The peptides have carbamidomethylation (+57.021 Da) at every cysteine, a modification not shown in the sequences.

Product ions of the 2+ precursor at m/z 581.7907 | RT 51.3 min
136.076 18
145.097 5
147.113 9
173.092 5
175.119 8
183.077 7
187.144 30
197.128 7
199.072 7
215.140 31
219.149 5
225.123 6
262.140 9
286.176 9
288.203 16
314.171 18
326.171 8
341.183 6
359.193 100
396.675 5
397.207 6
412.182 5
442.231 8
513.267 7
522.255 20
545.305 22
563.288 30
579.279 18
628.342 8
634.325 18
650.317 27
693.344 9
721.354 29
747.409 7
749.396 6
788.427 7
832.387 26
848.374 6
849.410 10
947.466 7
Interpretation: (+27.99)-TAIQAAGYPDK
Confidence: 0.90
PTMs: formylation on the N-terminus | Elemental formula: C51H79N13O18 | Monoisotopic mass: 1161.5666 Da | Precursor mass error: +0.2 ppm | Intensity explained: 56% | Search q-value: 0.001 | Protein: Beta-enolase (Eno3, P21550) | Measured neutral mass: 1161.567 Da
Peak labels: 136.076 is Y immonium, 147.113 is y1, 173.092 is a2, 183.077 is b2-H2O, 262.140 is y2, 286.176 is a3, 314.171 is b3, 341.183 is y3-H2O, 359.193 is y3, 442.231 is b4, 513.267 is b5, 522.255 is y4, 579.279 is y5, 650.317 is y6, 721.354 is y7, 832.387 is y8-NH3, 849.410 is y8

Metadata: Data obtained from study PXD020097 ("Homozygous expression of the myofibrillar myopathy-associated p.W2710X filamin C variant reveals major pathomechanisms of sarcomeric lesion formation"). Source organism: Mus musculus. Experimental condition: material: soleus muscle fiber sarcoplasm, laser-microdissected; extract: tryptic digest. The proteins underwent trypsin digestion. Acquisition instrument: Q Exactive.